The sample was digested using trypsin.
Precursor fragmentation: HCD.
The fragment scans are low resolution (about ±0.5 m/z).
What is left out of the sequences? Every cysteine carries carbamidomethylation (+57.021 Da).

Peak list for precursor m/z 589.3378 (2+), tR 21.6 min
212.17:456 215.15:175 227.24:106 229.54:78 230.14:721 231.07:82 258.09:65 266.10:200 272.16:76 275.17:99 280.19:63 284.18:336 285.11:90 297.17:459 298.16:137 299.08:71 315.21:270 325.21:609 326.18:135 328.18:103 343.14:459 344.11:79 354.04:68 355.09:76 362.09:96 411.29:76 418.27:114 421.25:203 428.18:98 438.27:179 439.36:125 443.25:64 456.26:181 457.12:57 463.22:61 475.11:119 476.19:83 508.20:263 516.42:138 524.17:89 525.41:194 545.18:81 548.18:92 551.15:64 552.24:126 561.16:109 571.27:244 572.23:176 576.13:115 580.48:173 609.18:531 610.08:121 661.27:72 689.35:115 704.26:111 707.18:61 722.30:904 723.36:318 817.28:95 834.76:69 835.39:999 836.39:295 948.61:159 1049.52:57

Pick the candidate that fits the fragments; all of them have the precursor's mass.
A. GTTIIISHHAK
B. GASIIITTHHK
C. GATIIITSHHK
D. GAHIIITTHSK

Select C (GATIIITSHHK). The counts of b and y ions that match are 3 for A, 6 for B, 17 for C and 8 for D.

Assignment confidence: high, 99%
Ion assignments:
835.39,y7
722.30,y6
230.14,b3
325.21,b4-H2O
609.18,y5
343.14,b4
212.17,b3-H2O
284.18,y2
723.36,y6+i
836.39,y7+i
315.21,a4
508.20,y4
421.25,y3
266.10,y2-H2O
525.41,y9(2+)
456.26,b5
438.27,b5-H2O
580.48,prec-H2O(2+)
948.61,y8
516.42,b10(2+) or y9-H2O(2+)
610.08,y5+i
418.27,y7(2+)
704.26,y6-H2O
551.15,b6-H2O
1049.52,y9
457.12,b5+i